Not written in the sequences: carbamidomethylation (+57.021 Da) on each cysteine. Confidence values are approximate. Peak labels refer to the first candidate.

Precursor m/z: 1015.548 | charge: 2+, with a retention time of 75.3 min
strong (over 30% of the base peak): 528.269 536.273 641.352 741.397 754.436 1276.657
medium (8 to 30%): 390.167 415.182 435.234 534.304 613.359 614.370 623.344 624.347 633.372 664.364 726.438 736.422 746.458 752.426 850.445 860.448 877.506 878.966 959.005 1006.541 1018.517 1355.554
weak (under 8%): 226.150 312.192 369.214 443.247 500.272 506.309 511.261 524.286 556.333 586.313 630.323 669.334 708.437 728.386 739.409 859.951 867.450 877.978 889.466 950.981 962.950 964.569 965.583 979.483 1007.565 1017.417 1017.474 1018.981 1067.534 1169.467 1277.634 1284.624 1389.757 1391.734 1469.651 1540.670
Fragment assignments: nothing assigned
Assignment: unassigned

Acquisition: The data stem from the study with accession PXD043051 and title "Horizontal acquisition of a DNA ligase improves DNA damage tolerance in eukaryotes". The sample was obtained from Adineta vaga. Proteolysis was carried out with trypsin. Mass spectrometer used: timsTOF Pro.